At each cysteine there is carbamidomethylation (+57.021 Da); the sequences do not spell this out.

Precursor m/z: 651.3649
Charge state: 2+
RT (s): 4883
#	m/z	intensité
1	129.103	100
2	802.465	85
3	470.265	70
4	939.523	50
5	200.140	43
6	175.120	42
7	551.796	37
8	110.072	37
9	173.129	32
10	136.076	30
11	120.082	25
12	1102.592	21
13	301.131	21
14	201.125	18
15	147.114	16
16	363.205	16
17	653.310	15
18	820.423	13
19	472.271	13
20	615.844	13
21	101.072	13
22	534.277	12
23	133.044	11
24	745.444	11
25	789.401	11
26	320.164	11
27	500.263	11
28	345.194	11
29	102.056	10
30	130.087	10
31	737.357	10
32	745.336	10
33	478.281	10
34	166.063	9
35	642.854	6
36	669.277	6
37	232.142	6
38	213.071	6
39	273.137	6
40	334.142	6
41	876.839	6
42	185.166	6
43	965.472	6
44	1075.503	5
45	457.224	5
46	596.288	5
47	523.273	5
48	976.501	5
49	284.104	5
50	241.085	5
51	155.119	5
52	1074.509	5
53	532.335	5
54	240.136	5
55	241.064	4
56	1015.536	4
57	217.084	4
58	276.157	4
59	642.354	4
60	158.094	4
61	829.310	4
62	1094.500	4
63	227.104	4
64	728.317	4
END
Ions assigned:
110.072: immonium H
136.076: immonium Y
158.094: y1-NH3
175.120: y1
200.140: b2
273.137: int YH-CO
301.131: int YH
345.194: b3-H2O
363.205: b3
470.265: y8²⁺
472.271: a4
500.263: b4
532.335: y4
551.796: y9²⁺
615.844: y10²⁺
642.354: precursor-H2O²⁺
642.854: precursor-NH3²⁺
745.444: y6
802.465: y7
939.523: y8
1102.592: y9
First choice: AKYHGNVMLLR (almost certain)
Modifications: none
Formula: C58H96N18O14S
Error: +6.0 ppm
From protein: Fatty acid synthase (FASN, P49327)
Order not shown by the fragments: N6-V7, M8-L10

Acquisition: This sample is of Homo sapiens origin. Recorded for this sample: material: cell line; strain: TYKNU. Digestion protease: trypsin. Ions fragmented via HCD.